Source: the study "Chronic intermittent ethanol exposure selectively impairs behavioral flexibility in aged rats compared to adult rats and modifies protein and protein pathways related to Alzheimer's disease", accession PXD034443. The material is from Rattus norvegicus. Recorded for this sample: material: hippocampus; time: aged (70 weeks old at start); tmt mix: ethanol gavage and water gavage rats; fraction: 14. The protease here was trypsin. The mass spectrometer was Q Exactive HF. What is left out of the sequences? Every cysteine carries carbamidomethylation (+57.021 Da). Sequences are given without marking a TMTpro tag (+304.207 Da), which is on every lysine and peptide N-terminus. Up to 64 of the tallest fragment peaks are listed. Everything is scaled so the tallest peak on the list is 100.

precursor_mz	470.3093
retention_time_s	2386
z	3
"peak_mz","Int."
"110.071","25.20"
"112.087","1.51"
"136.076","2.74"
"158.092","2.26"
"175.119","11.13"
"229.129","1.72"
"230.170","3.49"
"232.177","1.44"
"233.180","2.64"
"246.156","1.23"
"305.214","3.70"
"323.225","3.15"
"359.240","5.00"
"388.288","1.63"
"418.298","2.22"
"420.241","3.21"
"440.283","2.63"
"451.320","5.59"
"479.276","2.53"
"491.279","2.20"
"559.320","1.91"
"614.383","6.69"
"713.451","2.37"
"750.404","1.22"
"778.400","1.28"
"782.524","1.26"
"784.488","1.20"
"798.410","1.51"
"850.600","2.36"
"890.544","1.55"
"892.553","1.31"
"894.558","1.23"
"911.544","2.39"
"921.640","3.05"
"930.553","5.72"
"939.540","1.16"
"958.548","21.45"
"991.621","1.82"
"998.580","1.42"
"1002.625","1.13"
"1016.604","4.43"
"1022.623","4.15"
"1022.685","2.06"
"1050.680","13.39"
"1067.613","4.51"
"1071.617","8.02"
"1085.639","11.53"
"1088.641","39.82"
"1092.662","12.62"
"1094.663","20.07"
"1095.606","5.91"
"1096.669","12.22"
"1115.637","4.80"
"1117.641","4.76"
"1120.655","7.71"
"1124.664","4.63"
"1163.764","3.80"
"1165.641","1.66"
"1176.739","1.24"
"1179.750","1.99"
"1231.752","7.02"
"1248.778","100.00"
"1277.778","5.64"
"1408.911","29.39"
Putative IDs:
#1 LKAEIAR (0.80)
#2 LKAELAR (0.10)
Mass alone cannot separate the I and L versions.
Annotation, assuming the first: {"precursor": 1408.911, "b4": 1050.680, "y1": 175.119, "y3": 359.240, "b5": 1163.764, "intact tag": 305.214, "b3": 921.640, "b2": 850.600, "y1-NH3": 158.092, "b1": 418.298, "a4": 1022.685, "y5": 559.320, "y6": 991.621, "y2-NH3": 229.129, "R-NH3 immonium": 112.087, "y2": 246.156}